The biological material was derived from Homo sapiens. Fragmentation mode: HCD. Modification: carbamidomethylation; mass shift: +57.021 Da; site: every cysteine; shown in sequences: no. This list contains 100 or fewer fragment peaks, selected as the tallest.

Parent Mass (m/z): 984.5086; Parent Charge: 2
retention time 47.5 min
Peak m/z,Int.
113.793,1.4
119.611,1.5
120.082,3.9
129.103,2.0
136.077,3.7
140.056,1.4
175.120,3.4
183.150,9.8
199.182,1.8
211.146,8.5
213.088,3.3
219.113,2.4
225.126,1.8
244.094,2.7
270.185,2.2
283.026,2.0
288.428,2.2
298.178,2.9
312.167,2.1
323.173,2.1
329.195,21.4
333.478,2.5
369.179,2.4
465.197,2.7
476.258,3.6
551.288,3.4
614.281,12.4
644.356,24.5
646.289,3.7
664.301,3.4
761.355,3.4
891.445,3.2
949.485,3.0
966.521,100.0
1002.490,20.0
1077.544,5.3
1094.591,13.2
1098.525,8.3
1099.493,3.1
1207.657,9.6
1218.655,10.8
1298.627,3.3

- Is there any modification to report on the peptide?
  Negative.

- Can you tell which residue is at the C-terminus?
  Arginine, R.

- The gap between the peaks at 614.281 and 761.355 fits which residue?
  The distance between the peaks is 147.074, which fits the residue mass of phenylalanine (F), 147.068.

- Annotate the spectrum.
  175.120 y1 +R, 329.195 y3 +PG, 644.356 y6 +PAF, 966.521 y9 +PPQ, 1094.591 y10 +Q, 1207.657 y11 +L, 211.146 b2 +PL, 298.178 b3 +S, 614.281 b7, 761.355 b8 +F, 1002.490 b10 +LQ, 312.167 y3-NH3, 949.485 y9-NH3, 1077.544 y10-NH3, 183.150 a2, 270.185 a3, 219.113 internal AF, 323.173 internal QPP, 120.082 imm. F

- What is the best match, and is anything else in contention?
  {"PLSGGSDFLQPPQPAFPGR": "99%"}

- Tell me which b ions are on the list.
  b2, b3, b7, b8 and b10.

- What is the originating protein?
  Coiled-coil domain-containing protein 117 (CCDC117, Q8IWD4), residues 12 to 30.

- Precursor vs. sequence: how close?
  Computed m/z 984.5023, giving +6.4 ppm error.